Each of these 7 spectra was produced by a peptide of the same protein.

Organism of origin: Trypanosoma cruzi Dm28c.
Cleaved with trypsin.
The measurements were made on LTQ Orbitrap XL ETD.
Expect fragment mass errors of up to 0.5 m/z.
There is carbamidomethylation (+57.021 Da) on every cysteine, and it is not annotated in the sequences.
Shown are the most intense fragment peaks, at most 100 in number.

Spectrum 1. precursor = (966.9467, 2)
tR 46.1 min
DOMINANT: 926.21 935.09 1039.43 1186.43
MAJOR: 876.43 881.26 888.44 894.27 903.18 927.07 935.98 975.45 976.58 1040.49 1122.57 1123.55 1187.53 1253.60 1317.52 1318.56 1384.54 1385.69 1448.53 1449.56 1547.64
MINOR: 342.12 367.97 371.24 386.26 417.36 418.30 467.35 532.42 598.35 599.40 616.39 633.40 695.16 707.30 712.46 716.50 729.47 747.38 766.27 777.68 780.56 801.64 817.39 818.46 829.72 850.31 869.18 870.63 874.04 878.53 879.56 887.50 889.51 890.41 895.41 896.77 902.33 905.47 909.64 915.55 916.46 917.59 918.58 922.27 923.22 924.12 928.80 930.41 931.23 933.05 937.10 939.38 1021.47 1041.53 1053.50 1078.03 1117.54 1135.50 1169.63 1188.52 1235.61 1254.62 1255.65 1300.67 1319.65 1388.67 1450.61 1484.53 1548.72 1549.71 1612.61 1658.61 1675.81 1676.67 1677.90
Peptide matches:
1) EKQVMMFSATM[Oxidation]TDELR 0.99
Annotated peaks: {"1039.43": "y9", "1186.43": "y10", "1317.52": "y11", "881.26": "y7", "1448.53": "y12", "1449.56": "y12 13C", "1318.56": "y11 13C", "1040.49": "y9 13C", "1187.53": "y10 13C", "894.27": "b7", "1547.64": "y13", "876.43": "b7-H2O", "1384.54": "b12-NH3", "1385.69": "b12-NH3 13C", "1675.81": "y14", "1548.72": "y13 13C", "598.35": "b5-H2O", "902.33": "y15++", "1021.47": "y9-H2O", "1676.67": "y14 13C", "386.26": "b3", "747.38": "b6", "1658.61": "y14-NH3", "367.97": "b3-H2O", "1135.50": "b10-H2O", "895.41": "b7 13C"}

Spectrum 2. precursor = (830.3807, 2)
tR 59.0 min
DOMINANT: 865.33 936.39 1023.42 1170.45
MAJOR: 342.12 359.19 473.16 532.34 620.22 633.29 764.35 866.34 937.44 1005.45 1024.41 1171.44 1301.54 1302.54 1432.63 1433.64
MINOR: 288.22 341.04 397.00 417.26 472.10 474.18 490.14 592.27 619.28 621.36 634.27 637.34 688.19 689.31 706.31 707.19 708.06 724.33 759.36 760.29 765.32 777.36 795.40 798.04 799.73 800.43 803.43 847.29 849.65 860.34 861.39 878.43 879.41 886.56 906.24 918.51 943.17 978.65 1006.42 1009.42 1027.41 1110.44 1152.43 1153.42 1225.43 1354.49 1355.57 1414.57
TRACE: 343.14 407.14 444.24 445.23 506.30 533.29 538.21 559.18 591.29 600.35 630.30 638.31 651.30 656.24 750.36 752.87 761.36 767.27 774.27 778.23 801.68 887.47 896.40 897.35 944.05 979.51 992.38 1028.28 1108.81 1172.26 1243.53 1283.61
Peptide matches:
1) QVMMFSATMTDELR 0.99
Annotated peaks: {"1023.42": "y9", "865.33": "y7", "1170.45": "y10", "936.39": "y8", "1432.63": "y12", "764.35": "y6", "633.29": "y5", "1024.41": "y9 13C", "1171.44": "y10 13C", "473.16": "b4-NH3", "866.34": "y7 13C", "620.22": "b5-NH3", "1301.54": "y11", "342.12": "b3-NH3", "937.44": "y8 13C", "1433.64": "y12 13C", "532.34": "y4", "1302.54": "y11 13C", "359.19": "b3", "1005.45": "y9-H2O", "417.26": "y3", "765.32": "y6 13C", "472.10": "b4-H2O", "619.28": "b5-H2O", "707.19": "b6-NH3", "1225.43": "b11-H2O", "341.04": "b3-H2O", "637.34": "b5", "777.36": "b7-H2O", "1152.43": "y10-H2O", "878.43": "b8-H2O", "288.22": "y2", "634.27": "y5 13C", "1355.57": "b12-NH3", "918.51": "y8-H2O", "1354.49": "b12-H2O", "621.36": "b5-NH3 13C", "706.31": "b6-H2O", "847.29": "y7-H2O", "795.40": "b7", "490.14": "b4", "1009.42": "b9-H2O", "1027.41": "b9", "724.33": "b6", "1414.57": "y12-H2O", "474.18": "b4-NH3 13C", "1110.44": "b10-H2O", "1283.61": "y11-H2O", "651.30": "y11++", "896.40": "b8", "638.31": "b5 13C", "1028.28": "b9 13C", "533.29": "y4 13C", "1243.53": "b11"}

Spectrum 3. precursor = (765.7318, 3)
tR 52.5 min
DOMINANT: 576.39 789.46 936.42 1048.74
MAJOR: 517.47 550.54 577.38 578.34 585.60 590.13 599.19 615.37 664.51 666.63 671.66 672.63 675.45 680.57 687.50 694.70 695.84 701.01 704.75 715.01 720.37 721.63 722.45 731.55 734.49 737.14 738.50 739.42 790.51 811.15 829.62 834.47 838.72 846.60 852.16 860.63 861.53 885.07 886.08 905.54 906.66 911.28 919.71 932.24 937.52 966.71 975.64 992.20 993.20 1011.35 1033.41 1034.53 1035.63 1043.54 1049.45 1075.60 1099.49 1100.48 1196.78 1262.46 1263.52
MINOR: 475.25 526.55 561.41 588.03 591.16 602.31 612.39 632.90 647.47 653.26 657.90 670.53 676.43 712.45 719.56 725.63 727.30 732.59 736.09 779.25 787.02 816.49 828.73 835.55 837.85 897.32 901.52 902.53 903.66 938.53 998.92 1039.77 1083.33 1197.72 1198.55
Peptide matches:
1) AKLTLHGLAQYYM[Oxidation]NVTEAQK 0.99
Annotated peaks: {"576.39": "y5", "936.42": "y8", "789.46": "y7", "1048.74": "y18++", "860.63": "b15++", "599.19": "b11++", "680.57": "b12++", "731.55": "y12++", "834.47": "b8", "885.07": "y15++", "975.64": "b17++", "721.63": "b7", "577.38": "y5 13C", "1099.49": "y9", "811.15": "b14++", "664.51": "b6", "1262.46": "y10", "675.45": "y6", "905.54": "b9", "992.20": "y17++", "937.52": "y8 13C", "695.84": "y11++", "1263.52": "y10 13C", "790.51": "y7 13C", "1196.78": "b11", "911.28": "b16++", "517.47": "b10++", "1197.72": "b11 13C", "835.55": "b8 13C", "816.49": "y14++ or b8-H2O", "475.25": "y4", "676.43": "y6 13C"}

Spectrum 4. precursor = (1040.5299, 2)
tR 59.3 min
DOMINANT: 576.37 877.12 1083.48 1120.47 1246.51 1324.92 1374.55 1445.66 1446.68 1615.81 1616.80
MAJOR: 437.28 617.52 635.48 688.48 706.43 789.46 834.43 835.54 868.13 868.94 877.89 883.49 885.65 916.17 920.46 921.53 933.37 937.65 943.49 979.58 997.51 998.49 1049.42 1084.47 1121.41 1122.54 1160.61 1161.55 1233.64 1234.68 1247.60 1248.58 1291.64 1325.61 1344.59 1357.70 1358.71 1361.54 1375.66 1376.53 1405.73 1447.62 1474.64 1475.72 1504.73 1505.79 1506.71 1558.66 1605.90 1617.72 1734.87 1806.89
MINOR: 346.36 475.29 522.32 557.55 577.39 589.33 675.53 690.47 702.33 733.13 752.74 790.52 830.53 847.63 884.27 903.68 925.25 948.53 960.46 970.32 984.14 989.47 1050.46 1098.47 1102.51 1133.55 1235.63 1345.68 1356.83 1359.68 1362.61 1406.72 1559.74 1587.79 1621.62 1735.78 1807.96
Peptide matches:
1) LTLHGLAQYYMNVTEAQK 0.99
Annotated peaks: {"877.12": "y15++", "1615.81": "y14", "1445.66": "y12", "1083.48": "y9", "1246.51": "y10", "1374.55": "y11", "1616.80": "y14 13C", "1446.68": "y12 13C", "576.37": "y5", "1504.73": "b13", "920.46": "y8", "1375.66": "y11 13C", "997.51": "b9", "1247.60": "y10 13C", "1558.66": "y13", "1160.61": "b10", "834.43": "b8", "1291.64": "b11", "933.37": "y16++", "1084.47": "y9 13C", "1505.79": "b13 13C", "635.48": "b6", "706.43": "b7", "789.46": "y7", "979.58": "b9-H2O", "688.48": "b7-H2O", "1734.87": "b15", "437.28": "a4", "835.54": "b8 13C", "1605.90": "b14", "1405.73": "b12", "921.53": "y8 13C", "1161.55": "b10 13C", "522.32": "b5", "1587.79": "b14-H2O", "1406.72": "b12 13C", "577.39": "y5 13C", "790.52": "y7 13C", "1559.74": "y13 13C", "475.29": "y4", "984.14": "y17++"}

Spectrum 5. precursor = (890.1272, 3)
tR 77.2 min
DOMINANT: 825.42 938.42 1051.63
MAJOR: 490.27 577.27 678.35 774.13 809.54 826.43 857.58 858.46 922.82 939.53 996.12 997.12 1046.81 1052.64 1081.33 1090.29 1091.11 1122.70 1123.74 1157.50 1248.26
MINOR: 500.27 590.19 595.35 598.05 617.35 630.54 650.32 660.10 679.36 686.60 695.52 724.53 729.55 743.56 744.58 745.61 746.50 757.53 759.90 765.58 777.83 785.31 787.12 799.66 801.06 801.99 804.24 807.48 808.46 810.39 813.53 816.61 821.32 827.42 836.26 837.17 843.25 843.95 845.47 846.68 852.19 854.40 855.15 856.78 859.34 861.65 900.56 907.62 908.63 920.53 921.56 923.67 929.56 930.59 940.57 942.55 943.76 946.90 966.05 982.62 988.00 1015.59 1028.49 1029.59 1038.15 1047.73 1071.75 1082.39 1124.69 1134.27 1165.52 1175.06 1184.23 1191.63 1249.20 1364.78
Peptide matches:
1) KLCDILDAVEFNQAIIFTSSVER 0.99
Annotated peaks: {"825.42": "y7", "938.42": "y8", "1051.63": "y9", "809.54": "b14++", "678.35": "y6", "939.53": "y8 13C", "826.43": "y7 13C", "577.27": "y5", "1046.81": "b18++", "1052.64": "y9 13C", "490.27": "y4", "774.13": "b13++", "1090.29": "b19++", "922.82": "b16++", "1157.50": "b10", "1122.70": "y10", "996.12": "b17++", "1028.49": "b9", "743.56": "b6", "679.36": "y6 13C", "920.53": "y8-H2O", "1134.27": "y20++", "1364.78": "y12", "744.58": "b6 13C", "929.56": "b8", "807.48": "y7-H2O", "500.27": "b4-NH3"}

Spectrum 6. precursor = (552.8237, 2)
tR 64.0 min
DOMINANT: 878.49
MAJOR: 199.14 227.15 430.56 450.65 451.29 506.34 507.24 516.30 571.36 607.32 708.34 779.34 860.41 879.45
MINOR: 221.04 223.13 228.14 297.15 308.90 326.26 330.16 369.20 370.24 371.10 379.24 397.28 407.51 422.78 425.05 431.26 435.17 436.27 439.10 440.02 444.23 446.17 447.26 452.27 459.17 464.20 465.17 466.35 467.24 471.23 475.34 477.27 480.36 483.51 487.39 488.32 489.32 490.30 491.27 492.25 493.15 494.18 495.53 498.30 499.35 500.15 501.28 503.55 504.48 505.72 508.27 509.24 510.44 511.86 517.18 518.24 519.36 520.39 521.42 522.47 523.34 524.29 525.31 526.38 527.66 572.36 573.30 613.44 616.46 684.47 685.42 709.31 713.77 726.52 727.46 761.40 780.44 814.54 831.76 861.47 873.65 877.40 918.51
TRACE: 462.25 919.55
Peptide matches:
1) IIVATDLFGR 0.99
Annotated peaks: {"878.49": "y8", "779.34": "y7", "708.34": "y6", "879.45": "y8 13C", "227.15": "b2", "199.14": "a2", "607.32": "y5", "860.41": "y8-H2O", "709.31": "y6 13C", "326.26": "b3", "780.44": "y7 13C", "379.24": "y3 or b4-H2O", "492.25": "y4", "397.28": "b4", "498.30": "b5", "726.52": "b7", "480.36": "b5-H2O", "761.40": "y7-H2O"}

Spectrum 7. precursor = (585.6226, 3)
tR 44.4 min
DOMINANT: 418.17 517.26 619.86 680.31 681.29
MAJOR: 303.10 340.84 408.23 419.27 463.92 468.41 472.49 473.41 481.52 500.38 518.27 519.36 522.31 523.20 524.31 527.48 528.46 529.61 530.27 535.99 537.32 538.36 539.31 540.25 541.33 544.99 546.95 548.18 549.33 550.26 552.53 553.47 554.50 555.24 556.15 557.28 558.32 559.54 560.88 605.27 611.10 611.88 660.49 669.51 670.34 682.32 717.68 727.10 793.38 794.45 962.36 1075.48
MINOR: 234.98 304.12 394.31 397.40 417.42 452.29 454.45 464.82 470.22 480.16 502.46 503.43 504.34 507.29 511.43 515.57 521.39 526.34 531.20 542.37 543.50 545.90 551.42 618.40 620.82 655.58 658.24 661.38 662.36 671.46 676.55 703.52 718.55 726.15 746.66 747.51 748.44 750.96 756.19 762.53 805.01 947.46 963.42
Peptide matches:
1) KFMNNPTEIYVDQR 0.99
Annotated peaks: {"680.31": "y5", "517.26": "y4", "619.86": "b10++", "418.17": "y3", "681.29": "y5 13C", "538.36": "b9++", "962.36": "b8", "669.51": "b11++", "303.10": "y2", "560.88": "y9++", "1075.48": "b9", "793.38": "y6", "727.10": "b12++", "419.27": "y3 13C", "417.42": "b7++", "963.42": "b8 13C"}

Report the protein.
RNA helicase (TCDM_04204, V5B1V6).

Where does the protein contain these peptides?
EKQVMMFSATMTDELR (217-232), QVMMFSATMTDELR (219-232), KFMNNPTEIYVDQR (237-250), AKLTLHGLAQYYMNVTEAQK (251-270), LTLHGLAQYYMNVTEAQK (253-270), KLCDILDAVEFNQAIIFTSSVER (273-295), IIVATDLFGR (336-345).

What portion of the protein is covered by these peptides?
In residues: 83 of 436, or 19%.